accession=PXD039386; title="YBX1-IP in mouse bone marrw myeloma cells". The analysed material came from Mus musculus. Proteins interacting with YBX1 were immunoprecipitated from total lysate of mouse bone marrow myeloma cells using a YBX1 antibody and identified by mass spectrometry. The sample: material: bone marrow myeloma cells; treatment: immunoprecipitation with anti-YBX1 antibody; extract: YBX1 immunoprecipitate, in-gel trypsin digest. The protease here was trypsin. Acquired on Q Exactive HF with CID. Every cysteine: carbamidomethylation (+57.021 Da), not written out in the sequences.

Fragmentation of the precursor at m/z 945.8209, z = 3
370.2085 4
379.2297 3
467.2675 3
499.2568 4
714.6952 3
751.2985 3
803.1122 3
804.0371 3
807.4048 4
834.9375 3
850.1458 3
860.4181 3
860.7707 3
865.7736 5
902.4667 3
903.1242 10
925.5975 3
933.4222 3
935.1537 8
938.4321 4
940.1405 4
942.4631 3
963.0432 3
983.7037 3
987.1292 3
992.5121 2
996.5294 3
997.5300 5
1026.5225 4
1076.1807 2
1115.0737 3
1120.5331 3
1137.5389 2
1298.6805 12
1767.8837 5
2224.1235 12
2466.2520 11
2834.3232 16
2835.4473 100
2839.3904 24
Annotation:
y15 1767.8837
y17++ 997.5300
y19 2224.1235
y21 2466.2520
b3 370.2085
b4 499.2568
b8-NH3 938.4321
b19-NH3++ 1115.0737
p-NH3+++ 940.1405
p 2835.4473
First choice: LQQELDDLLVDLDHQRQSVSNLEK, probability 60%; else something else, probability 40%
Observed mass: 2834.441 Da